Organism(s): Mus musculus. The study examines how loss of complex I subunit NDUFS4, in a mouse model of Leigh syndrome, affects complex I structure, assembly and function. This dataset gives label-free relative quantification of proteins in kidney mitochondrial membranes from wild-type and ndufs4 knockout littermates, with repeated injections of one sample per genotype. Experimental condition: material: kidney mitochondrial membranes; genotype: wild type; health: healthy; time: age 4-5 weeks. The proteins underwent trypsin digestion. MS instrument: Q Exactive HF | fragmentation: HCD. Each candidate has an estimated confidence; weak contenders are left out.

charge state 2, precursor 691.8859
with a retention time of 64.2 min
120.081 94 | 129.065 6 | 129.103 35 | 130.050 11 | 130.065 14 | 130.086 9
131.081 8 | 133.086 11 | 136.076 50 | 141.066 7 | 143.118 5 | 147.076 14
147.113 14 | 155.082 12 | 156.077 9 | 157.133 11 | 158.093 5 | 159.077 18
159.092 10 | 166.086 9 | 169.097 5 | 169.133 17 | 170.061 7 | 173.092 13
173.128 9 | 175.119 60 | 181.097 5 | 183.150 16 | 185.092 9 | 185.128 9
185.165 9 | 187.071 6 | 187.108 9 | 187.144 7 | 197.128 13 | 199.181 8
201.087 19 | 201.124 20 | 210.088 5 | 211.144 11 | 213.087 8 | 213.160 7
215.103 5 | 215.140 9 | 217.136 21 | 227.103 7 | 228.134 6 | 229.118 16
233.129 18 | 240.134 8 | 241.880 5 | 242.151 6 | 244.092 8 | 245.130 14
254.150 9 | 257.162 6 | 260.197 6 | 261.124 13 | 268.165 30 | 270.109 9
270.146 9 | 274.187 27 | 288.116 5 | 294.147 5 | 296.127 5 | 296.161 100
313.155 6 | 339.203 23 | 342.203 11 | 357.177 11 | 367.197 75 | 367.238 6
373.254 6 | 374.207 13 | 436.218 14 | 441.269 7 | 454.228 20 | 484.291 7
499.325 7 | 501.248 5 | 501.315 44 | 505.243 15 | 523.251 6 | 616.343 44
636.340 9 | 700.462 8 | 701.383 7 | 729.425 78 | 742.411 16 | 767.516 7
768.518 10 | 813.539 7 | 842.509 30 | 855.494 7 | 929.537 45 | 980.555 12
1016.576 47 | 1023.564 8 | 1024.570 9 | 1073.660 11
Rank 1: [Gln->pyro-Glu]-QALASSILDQVVR
Match probability: 99%
Modified residues: cyclisation to pyroglutamate on the N-terminus | Chemical formula: C60H103N17O20 | Precursor mass error: +0.5 ppm | Explained intensity: 51% | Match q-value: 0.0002 | Protein: Large ribosomal subunit protein mL65 (Mrps30, Q9D0G0) | Position in protein: 164-176 | Measured neutral mass: 1381.757 Da | Order taken from the database: Q1-L3
Assigned peaks: 175.119 y1, 274.187 y2, 373.254 y3, 501.315 y4, 616.343 y5, 729.425 y6, 842.509 y7, 929.537 y8, 1016.576 y9, 296.161 b3, 367.197 b4, 454.228 b5, 158.093 y1-NH3, 257.162 y2-NH3, 484.291 y4-NH3, 436.218 b5-H2O, 523.251 b6-H2O, 636.340 b7-H2O, 155.082 a2, 268.165 a3, 339.203 a4, 131.081 int AS-CO, 141.066 int AS-H2O, 157.133 int AL-CO, 159.077 int AS, 173.128 int SI-CO, 185.128 int AL, 201.124 int SI, 228.134 int QV, 229.118 int LD, 244.092 int DQ, 342.203 int ILD, 357.177 int LDQ